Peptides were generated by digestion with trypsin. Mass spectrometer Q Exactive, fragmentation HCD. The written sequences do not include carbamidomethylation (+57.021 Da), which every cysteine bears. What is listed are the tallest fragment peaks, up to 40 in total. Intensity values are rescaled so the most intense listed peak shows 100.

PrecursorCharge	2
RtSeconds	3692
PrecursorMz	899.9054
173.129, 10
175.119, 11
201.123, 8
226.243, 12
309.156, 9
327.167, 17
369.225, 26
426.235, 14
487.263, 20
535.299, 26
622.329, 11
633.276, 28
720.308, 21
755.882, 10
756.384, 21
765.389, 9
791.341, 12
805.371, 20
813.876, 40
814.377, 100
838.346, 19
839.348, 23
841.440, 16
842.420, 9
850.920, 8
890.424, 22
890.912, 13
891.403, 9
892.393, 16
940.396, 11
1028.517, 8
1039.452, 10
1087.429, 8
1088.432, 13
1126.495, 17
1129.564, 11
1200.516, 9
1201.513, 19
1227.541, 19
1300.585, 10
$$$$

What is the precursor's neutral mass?
1797.796 Da [(m/z − 1.00728) × 2].

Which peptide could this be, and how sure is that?
SLDQQTSFTASPS(+79.97)PPR - 99%

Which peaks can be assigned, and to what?
175.119 y1
369.225 y3
633.276 y5
720.308 y6
791.341 y7
892.393 y8
1126.495 y10
1227.541 y11
201.123 b2
535.299 y5-H3PO4
622.329 y6-H3PO4
1028.517 y10-H3PO4
1129.564 y11-H3PO4
173.129 a2
850.920 p-H3PO4(2+)